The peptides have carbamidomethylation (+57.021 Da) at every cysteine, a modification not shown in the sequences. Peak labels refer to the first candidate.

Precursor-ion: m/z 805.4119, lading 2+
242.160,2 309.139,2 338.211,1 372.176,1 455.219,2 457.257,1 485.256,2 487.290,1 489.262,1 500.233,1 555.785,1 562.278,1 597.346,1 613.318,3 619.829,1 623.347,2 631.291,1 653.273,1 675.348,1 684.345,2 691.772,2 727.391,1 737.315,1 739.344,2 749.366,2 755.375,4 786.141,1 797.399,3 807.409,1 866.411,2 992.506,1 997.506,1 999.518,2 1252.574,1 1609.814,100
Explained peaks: 755.375 is y6 | 997.506 is y8 | 619.829 is y10++ | 684.345 is y11++ | 372.176 is b3 | 485.256 is b4 | 613.318 is b5 | 992.506 is b8 | 866.411 is y7-H2O | 675.348 is y11-H2O++ | 1609.814 is precursor
Best candidate: LEELQIEHENLSR
How sure: 0.90
PTMs: none
Chemical formula: C68H112N20O25
Monoisotopic mass: 1608.8107 Da
Mass error: -0.9 ppm
Intensity explained: 77%
Bond coverage: 6 of 12
Species: Saccharomyces cerevisiae

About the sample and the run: The sample derives from Saccharomyces cerevisiae. Sample conditions: strain: BY4741; material: isolated vacuoles; genotype: vps35 deletion; time: stationary phase. Digestion of the proteins employed trypsin. Tandem mass spectra were obtained on timsTOF Pro.